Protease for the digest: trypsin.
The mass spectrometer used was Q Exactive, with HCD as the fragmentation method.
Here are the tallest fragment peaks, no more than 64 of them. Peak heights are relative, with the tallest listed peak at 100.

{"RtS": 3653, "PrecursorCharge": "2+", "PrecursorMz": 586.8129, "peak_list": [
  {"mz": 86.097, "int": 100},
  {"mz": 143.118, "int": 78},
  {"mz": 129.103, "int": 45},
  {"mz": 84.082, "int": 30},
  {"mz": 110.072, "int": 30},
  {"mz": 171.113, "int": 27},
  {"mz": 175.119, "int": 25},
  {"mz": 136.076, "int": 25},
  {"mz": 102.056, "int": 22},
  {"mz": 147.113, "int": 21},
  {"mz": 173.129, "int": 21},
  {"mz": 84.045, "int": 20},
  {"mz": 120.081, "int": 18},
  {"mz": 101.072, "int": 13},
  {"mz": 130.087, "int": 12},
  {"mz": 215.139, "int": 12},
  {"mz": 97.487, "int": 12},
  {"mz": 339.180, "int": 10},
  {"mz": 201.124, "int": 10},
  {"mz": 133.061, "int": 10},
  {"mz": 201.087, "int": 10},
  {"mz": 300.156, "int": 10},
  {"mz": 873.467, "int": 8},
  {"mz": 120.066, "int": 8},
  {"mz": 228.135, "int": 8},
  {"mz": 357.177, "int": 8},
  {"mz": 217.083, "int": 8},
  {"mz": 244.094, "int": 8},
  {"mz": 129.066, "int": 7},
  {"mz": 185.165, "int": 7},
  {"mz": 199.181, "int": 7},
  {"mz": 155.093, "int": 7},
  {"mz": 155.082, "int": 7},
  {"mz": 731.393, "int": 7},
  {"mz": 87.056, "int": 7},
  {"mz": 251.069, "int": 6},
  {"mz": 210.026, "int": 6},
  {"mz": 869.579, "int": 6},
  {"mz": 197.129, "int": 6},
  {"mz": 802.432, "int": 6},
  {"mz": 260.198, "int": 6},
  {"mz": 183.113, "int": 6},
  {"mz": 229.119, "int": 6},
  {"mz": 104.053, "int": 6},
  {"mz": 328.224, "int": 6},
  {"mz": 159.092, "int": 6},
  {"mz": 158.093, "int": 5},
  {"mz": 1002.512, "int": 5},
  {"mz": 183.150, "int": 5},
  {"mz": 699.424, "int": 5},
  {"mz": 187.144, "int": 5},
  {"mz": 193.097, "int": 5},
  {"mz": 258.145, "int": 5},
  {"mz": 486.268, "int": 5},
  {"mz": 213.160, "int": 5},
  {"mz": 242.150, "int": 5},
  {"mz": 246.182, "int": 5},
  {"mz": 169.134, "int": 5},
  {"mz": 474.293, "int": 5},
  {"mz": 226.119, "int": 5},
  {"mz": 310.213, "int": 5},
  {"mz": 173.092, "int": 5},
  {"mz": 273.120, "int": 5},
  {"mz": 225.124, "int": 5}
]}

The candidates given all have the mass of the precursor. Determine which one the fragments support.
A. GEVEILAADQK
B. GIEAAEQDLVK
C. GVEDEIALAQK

B, GIEAAEQDLVK. Series b and y, matched ions: 1 for A, 9 for B and 1 for C.

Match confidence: very high
Peaks accounted for: 86.097: immonium L/I, 143.118: a2, 129.103: y1-H2O, 84.082: immonium K-NH3, 171.113: b2, 102.056: immonium E, 147.113: y1, 84.045: immonium E-H2O, 101.072: immonium Q, 130.087: y1-NH3, 300.156: b3, 873.467: y8, 357.177: internal-QDL, 731.393: y6, 802.432: y7, 1002.512: y9, 246.182: y2, 474.293: y4